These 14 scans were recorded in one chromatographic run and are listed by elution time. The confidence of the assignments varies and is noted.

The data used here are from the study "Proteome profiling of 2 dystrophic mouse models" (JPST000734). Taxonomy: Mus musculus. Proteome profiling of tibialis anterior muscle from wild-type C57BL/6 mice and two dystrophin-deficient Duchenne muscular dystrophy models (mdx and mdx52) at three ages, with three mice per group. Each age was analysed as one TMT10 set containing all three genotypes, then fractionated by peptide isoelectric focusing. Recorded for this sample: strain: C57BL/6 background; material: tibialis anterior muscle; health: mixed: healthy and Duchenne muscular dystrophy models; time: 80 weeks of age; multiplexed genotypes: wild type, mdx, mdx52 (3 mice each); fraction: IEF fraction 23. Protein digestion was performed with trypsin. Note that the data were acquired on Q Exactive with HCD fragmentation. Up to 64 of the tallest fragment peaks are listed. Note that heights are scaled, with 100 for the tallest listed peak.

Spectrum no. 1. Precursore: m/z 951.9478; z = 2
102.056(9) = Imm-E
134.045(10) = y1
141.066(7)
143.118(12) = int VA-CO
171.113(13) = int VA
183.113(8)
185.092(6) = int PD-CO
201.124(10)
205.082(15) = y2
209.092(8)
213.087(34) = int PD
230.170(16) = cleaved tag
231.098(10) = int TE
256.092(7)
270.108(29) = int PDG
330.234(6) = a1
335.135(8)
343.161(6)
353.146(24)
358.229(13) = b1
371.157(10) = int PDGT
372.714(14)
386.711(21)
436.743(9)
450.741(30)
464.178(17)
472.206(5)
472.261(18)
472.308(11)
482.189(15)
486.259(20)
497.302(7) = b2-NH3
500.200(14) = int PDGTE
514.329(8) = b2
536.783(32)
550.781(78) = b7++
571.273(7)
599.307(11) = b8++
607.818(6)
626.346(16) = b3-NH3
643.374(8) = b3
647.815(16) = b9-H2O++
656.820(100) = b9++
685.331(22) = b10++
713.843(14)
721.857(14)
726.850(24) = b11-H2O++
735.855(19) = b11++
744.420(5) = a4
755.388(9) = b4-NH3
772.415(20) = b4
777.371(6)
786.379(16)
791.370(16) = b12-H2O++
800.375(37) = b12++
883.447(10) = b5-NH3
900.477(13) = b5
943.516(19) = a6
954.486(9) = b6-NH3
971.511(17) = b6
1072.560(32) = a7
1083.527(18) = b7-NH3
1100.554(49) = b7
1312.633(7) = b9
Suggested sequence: [TMT6plex]-QREEQAEPDGTEVAD
Certainty: high

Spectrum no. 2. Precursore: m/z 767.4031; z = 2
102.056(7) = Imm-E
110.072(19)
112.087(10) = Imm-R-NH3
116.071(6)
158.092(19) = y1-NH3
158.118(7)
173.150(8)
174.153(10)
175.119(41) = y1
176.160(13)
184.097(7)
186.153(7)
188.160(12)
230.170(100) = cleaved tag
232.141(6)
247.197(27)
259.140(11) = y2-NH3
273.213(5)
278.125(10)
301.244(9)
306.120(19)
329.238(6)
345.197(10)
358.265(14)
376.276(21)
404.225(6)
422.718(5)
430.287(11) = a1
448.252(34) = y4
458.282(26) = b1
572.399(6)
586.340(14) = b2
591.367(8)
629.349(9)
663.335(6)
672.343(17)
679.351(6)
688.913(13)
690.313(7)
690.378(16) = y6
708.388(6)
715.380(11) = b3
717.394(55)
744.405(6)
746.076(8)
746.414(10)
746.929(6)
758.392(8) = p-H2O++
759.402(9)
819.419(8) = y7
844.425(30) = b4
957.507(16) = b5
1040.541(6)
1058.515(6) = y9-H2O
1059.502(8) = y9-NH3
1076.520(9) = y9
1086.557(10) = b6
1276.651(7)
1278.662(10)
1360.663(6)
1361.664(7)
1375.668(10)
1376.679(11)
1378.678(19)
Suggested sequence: [TMT6plex]-K[Succinyl]QEELETATR
Certainty: fairly high

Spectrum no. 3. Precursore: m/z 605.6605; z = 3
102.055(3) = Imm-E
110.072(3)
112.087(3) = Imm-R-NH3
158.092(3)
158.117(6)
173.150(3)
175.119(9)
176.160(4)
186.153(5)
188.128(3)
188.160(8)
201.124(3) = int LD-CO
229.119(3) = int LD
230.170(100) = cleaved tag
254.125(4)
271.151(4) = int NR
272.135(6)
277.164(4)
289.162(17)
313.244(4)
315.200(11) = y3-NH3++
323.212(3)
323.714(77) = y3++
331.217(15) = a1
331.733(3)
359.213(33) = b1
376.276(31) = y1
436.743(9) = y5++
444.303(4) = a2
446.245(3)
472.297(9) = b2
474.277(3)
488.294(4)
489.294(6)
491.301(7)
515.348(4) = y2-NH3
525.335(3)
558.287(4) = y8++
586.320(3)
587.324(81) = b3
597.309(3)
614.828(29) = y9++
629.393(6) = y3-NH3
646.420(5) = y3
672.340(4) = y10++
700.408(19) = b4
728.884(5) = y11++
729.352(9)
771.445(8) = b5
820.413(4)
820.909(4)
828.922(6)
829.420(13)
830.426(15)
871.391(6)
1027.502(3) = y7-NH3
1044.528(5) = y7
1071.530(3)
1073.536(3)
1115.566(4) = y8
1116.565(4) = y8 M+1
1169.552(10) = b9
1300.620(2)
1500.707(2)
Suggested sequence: [TMT6plex]-ELDIAGDED[Dehydrated]NRK[TMT6plex]
Certainty: medium
Also possible: [TMT6plex]-ELDIAGDE[Dehydrated]DNRK[TMT6plex], very low

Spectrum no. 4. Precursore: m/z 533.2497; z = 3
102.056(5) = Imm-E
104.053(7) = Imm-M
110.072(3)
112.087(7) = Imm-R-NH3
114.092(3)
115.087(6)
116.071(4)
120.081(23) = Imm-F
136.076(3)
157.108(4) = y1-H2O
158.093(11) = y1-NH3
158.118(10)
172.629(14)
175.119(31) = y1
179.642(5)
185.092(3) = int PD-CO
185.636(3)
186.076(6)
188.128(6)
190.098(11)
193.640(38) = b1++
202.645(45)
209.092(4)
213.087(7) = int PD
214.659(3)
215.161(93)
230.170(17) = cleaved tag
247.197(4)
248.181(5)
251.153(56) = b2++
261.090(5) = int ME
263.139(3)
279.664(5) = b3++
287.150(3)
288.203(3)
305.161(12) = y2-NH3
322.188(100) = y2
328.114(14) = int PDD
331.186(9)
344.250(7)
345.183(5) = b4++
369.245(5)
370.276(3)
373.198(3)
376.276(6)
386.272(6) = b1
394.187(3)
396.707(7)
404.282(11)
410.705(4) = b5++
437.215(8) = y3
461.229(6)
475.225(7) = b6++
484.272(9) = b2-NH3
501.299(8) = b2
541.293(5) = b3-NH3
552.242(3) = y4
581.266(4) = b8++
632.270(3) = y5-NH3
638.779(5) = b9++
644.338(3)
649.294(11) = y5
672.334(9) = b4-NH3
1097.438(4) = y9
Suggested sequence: [TMT6plex]-RN[Deamidated]GMMEPDDFR
Certainty: high

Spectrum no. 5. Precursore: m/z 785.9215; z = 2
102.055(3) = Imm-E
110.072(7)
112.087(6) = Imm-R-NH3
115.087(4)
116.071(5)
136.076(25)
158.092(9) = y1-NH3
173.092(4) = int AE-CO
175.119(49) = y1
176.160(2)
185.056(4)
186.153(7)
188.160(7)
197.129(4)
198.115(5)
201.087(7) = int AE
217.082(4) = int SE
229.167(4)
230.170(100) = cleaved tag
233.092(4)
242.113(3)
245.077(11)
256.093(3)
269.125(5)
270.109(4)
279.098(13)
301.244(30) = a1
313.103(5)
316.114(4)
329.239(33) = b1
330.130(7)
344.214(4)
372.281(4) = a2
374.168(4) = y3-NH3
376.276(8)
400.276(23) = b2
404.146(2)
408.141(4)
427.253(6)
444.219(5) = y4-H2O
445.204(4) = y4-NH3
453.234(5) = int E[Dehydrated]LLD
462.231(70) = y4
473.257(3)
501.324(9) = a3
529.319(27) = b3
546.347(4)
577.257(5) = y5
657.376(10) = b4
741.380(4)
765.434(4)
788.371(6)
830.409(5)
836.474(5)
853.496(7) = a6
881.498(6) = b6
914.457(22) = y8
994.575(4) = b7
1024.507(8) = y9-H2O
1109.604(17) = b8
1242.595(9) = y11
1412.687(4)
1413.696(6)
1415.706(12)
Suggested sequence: [TMT6plex]-VAEQE[Dehydrated]LLDASER
Certainty: fairly high

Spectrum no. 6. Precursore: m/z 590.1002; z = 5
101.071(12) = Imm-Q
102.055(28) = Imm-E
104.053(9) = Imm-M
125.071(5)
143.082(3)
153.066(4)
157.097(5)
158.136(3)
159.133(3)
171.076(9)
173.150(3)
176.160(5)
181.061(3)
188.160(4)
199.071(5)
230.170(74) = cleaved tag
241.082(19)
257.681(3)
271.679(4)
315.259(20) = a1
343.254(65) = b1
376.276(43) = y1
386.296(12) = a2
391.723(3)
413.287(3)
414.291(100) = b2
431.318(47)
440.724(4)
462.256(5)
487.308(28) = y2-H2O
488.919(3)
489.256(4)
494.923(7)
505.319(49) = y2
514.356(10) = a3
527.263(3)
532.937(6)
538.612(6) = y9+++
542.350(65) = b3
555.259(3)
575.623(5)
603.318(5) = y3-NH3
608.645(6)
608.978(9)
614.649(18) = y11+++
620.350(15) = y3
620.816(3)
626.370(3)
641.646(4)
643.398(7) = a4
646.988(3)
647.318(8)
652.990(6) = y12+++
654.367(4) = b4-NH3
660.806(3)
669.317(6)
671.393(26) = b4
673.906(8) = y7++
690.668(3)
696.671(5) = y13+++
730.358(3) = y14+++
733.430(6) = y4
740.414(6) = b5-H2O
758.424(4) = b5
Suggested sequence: [TMT6plex]-LAQESTMDVENDK[TMT6plex]QQLDEK[TMT6plex] + a calcium ion in place of two protons (+37.947 Da) (site open)
Certainty: fairly high

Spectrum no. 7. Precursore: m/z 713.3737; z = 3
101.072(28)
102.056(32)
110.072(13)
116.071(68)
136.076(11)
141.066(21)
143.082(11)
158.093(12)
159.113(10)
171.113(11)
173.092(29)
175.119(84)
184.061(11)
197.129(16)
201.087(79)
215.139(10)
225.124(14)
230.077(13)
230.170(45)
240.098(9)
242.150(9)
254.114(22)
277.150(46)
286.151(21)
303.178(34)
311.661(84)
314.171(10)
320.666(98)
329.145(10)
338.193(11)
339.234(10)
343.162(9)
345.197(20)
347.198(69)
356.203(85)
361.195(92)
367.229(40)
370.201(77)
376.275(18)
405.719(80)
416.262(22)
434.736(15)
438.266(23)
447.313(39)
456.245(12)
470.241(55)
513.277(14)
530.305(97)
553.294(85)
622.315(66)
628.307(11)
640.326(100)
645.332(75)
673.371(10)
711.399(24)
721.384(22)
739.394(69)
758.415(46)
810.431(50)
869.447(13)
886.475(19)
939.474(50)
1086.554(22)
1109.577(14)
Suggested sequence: no peptide assigned

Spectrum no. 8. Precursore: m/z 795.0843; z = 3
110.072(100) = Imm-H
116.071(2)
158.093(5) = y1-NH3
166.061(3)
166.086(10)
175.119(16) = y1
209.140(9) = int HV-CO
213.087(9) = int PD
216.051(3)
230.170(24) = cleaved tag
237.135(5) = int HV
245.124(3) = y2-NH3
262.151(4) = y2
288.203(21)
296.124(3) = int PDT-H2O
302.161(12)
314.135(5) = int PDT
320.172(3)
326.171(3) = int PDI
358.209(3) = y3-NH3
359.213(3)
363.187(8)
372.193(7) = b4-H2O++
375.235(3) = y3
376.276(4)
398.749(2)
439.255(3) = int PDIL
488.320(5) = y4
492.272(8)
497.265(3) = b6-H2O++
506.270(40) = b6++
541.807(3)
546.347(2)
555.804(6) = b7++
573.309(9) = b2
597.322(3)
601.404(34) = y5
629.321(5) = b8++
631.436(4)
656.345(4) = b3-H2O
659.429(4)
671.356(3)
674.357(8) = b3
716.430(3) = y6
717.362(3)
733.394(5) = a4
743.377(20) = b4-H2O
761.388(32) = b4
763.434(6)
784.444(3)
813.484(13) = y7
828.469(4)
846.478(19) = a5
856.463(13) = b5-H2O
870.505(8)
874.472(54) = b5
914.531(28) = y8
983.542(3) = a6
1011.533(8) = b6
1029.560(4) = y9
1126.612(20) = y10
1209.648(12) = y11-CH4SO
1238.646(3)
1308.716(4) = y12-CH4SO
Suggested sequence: [TMT6plex]-DK[Succinyl]TSIHVM[Oxidation]PDTPDILLSR
Certainty: fairly high

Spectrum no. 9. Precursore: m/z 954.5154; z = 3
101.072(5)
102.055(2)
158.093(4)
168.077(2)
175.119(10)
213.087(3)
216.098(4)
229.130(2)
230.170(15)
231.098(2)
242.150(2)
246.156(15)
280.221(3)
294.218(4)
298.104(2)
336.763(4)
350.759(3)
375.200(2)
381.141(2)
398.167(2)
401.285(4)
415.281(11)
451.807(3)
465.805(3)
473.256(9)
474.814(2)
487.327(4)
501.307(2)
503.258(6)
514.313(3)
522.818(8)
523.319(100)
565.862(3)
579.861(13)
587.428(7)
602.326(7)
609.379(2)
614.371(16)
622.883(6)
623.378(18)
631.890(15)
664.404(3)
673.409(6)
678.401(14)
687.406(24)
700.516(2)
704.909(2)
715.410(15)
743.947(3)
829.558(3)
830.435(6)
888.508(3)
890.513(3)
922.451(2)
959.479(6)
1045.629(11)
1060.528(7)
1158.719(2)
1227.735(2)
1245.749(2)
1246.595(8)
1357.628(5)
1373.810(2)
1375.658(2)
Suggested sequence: unassigned

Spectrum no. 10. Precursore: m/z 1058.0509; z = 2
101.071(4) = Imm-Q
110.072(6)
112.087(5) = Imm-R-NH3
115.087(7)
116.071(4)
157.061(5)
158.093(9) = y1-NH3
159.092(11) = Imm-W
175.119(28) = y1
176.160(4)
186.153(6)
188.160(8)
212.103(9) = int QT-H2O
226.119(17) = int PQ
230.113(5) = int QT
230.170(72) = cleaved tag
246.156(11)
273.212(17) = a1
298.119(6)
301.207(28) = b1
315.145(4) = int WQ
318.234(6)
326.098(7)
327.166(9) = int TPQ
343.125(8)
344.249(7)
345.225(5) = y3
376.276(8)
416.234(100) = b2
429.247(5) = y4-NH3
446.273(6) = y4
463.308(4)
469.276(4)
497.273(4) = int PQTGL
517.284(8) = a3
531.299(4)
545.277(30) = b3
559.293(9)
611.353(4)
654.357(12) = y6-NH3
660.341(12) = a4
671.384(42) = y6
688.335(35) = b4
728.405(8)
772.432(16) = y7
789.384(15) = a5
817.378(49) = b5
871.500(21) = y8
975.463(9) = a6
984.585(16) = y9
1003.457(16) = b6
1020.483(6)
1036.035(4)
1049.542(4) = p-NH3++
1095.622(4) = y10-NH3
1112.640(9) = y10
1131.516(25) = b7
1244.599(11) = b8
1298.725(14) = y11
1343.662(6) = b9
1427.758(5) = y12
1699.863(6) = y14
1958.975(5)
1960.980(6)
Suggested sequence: [TMT6plex]-ADEE[Methyl]EWQIVTPQTGLR
Certainty: medium
Also possible: [TMT6plex]-ADE[Methyl]EEWQIVTPQTGLR, very low

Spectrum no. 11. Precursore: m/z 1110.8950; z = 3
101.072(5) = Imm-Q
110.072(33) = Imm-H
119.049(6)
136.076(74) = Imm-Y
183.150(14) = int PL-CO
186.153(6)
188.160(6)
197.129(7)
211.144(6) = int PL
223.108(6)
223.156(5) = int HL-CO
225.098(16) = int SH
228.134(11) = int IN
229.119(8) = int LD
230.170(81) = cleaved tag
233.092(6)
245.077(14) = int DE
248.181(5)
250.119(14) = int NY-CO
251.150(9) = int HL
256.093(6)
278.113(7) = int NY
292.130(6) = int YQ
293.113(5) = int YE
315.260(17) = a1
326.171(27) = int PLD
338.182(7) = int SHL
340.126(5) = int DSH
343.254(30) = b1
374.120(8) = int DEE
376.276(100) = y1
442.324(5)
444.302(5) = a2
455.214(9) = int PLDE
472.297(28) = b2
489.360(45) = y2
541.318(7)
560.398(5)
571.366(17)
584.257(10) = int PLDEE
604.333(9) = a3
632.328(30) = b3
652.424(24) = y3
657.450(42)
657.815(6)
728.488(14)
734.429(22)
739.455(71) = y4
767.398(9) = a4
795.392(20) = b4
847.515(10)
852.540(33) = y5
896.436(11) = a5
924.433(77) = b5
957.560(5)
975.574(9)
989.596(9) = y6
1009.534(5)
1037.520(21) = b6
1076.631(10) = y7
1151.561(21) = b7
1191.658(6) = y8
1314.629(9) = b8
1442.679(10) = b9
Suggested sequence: [TMT6plex]-IEC[Carbamidomethyl]YEINYQPLDEELDSHLSYIK[TMT6plex] isolated at M+1
Certainty: high

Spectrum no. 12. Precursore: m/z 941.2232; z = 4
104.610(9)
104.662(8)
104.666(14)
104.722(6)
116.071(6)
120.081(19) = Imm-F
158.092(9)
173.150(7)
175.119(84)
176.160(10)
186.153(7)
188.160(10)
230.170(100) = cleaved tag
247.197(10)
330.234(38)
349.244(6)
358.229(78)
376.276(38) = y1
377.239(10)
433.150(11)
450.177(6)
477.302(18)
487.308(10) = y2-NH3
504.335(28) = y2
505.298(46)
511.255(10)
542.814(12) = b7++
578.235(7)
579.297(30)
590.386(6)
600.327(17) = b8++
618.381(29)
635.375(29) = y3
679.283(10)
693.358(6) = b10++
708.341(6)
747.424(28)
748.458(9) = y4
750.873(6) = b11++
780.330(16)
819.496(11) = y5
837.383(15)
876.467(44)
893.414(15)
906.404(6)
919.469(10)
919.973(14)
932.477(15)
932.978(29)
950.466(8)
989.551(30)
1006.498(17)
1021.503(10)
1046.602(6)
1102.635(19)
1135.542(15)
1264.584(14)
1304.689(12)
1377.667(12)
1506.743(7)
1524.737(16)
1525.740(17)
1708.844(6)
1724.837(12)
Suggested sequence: [TMT6plex]-IRLEEVDDADDYDNRESGC[Carbamidomethyl]SFLLALMQK[TMT6plex] isolated at M+1
Certainty: fairly high

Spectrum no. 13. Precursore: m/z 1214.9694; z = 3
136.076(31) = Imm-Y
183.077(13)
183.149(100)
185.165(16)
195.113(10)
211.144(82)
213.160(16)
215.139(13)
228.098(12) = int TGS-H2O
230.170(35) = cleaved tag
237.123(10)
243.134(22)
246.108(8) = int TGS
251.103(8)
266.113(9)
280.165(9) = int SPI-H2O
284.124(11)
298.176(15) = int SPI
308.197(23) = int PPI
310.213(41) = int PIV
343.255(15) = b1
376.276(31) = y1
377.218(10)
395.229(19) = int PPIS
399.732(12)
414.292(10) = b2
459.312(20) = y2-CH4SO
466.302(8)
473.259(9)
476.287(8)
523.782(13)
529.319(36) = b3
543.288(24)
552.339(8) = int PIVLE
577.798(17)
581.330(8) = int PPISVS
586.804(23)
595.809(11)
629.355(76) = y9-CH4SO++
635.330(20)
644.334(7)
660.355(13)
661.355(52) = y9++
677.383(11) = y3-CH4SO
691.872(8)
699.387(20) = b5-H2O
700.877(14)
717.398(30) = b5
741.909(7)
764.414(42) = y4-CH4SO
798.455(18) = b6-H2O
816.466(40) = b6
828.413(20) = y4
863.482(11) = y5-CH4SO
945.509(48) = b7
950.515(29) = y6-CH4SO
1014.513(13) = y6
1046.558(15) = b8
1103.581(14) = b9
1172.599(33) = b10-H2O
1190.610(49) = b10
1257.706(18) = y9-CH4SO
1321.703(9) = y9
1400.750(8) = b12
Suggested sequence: [TMT6plex]-LADTSVETGSPIVLEATYSGTPPISVSW[Dioxidation]M[Oxidation]K[TMT6plex]
Certainty: low

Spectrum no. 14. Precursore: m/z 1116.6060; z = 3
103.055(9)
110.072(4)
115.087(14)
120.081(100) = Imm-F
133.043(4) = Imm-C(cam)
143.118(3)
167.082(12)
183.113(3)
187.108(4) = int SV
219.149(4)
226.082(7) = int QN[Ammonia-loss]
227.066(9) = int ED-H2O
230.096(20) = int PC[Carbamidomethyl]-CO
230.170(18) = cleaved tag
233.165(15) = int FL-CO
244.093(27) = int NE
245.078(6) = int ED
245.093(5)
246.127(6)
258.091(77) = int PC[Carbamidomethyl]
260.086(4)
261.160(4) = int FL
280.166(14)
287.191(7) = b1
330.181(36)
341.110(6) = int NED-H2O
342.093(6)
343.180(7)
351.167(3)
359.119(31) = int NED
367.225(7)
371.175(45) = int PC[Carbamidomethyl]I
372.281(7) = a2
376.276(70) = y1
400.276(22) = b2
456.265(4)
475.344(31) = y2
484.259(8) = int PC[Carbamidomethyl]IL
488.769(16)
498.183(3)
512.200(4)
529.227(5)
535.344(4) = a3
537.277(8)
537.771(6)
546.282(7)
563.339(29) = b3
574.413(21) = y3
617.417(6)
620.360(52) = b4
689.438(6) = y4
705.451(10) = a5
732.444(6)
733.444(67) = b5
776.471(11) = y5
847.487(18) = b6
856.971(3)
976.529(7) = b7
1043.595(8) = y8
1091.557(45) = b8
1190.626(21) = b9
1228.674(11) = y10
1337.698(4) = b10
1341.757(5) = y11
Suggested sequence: [TMT6plex]-GLYGINEDVFLSVPC[Carbamidomethyl]ILGQN[Ammonia-loss]GISDVVK[TMT6plex]
Certainty: medium
Also possible: [TMT6plex]-GLYGINEDVFLSVPC[Carbamidomethyl]ILGQ[Ammonia-loss]NGISDVVK[TMT6plex], very low